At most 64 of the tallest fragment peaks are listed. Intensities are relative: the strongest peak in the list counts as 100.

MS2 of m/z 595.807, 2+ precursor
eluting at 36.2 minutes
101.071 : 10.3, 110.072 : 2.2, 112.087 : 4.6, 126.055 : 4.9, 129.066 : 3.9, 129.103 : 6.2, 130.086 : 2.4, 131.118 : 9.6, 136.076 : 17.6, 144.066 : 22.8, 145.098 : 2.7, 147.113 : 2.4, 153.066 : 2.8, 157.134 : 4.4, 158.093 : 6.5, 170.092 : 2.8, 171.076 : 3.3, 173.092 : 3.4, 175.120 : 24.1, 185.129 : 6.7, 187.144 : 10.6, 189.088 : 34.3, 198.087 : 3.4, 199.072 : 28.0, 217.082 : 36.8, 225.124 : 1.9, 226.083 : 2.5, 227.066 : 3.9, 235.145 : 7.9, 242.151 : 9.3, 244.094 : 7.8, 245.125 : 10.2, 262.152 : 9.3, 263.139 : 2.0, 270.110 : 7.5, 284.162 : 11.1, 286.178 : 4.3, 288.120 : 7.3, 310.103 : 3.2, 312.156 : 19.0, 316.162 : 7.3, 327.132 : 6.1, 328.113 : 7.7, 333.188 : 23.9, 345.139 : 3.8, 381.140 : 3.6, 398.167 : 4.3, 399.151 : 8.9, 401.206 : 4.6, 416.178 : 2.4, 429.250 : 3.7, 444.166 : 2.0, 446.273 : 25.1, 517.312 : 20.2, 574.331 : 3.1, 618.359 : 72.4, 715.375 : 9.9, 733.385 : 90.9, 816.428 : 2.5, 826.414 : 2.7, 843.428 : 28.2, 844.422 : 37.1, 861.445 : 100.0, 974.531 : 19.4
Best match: DTIQDTALASR
How sure: 99%
Modifications: none | Calculated mass: 1189.5939 Da | Backbone bonds with an ion: 9 of 10 | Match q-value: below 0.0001 | Neutral mass: 1189.599 Da | Order taken from the database: D1-T2
Fragment matches: 101.071 [imm(Q)]; 112.087 [imm(R-17)]; 145.098 [int. TA-28]; 157.134 [int. AL-28]; 158.093 [y(1)-17]; 173.092 [int. TA]; 175.120 [y(1)]; 185.129 [int. AL]; 189.088 [a(2)]; 199.072 [b(2)-18]; 217.082 [b(2)]; 242.151 [int. IQ]; 244.094 [int. QD]; 245.125 [y(2)-17]; 262.152 [y(2)]; 270.110 [int. DTA-18]; 286.178 [int. TAL]; 288.120 [int. DTA]; 312.156 [b(3)-18]; 316.162 [y(3)-17]; 327.132 [int. QDT-18]; 333.188 [y(3)]; 345.139 [int. QDT]; 401.206 [int. DTAL]; 416.178 [int. QDTA]; 429.250 [y(4)-17]; 446.273 [y(4)]; 517.312 [y(5)]; 618.359 [y(6)]; 715.375 [y(7)-18]; 733.385 [y(7)]; 843.428 [y(8)-18]; 844.422 [y(8)-17]; 861.445 [y(8)]; 974.531 [y(9)]

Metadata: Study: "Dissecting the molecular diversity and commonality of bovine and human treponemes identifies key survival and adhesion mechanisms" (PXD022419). Recorded for this sample: material: cell pellet. For digestion, trypsin was used. Acquisition was done on Q Exactive.